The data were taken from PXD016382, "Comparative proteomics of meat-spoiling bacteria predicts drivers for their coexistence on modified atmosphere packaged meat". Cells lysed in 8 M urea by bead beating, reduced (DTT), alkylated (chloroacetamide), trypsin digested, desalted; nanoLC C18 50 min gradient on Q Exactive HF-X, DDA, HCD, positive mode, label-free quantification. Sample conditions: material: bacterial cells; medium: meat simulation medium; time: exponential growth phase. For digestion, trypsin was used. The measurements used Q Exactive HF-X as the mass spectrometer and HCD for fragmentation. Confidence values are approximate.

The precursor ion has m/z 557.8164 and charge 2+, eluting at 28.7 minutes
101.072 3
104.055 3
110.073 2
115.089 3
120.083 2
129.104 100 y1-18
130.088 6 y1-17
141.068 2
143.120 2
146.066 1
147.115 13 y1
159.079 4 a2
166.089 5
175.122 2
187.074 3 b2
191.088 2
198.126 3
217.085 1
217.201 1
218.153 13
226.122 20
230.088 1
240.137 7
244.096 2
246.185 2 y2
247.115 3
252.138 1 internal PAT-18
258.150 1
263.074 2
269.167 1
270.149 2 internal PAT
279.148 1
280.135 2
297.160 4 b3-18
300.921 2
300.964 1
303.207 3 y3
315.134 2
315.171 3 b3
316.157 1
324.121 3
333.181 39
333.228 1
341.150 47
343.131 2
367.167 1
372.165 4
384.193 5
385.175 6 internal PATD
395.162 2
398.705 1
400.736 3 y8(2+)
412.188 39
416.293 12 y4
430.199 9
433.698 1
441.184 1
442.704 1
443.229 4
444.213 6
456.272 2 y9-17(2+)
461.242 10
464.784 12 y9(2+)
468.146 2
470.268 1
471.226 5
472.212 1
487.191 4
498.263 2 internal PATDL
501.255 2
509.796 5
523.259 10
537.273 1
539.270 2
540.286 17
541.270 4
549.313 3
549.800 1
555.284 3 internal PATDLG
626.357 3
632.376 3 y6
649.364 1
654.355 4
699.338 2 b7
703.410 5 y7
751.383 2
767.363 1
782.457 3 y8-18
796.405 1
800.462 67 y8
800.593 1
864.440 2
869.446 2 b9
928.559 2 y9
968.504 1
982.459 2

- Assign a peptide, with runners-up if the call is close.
  GEKPATDLGVK
Assignment confidence: secure
Other candidates: none